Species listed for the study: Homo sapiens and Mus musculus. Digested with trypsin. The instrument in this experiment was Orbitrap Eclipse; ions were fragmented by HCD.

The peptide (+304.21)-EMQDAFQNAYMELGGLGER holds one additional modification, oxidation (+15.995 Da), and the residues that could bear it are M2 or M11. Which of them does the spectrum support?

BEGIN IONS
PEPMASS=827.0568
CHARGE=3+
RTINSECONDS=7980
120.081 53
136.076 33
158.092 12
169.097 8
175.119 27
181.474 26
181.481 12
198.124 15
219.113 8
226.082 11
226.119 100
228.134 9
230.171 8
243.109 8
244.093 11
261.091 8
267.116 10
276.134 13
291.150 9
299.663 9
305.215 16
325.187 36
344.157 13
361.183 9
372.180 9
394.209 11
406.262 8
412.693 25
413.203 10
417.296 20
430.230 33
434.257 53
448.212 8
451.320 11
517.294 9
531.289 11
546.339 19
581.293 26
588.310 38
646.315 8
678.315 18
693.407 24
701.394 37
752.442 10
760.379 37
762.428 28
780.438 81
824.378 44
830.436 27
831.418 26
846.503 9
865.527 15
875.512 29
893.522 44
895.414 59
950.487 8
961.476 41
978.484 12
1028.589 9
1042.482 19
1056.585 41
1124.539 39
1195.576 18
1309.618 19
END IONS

(+304.21)-EM(+15.99)QDAFQNAYMELGGLGER, with M2 as the site. It is M2, and not M11, that fits b4 at 824.378, b5 at 895.414 and y9 at 961.476.

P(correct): 0.99
Peak labels: y1 +R at 175.119, y3 +GE at 361.183, y5 +GL at 531.289, y6 +G at 588.310, y7 +L at 701.394, y8 +E at 830.436, y9 +M at 961.476, y10 +Y at 1124.539, y11 +A at 1195.576, y12 +N at 1309.618, b1 +(+304.21)-E at 434.257, b2 +M(+15.99) at 581.293, b4 +QD at 824.378, b5 +A at 895.414, b6 +F at 1042.482, y1-NH3 at 158.092, y3-NH3 at 344.157, b2-CH4SO at 517.294, b4-CH4SO at 760.379, b5-CH4SO at 831.418, b6-CH4SO at 978.484, a1 at 406.262, int AF at 219.113, int LGG at 228.134, int QN at 243.109, int QD at 244.093, int ME at 261.091, int FQ at 276.134, imm(F) at 120.081, imm(Y) at 136.076, whole tag at 305.215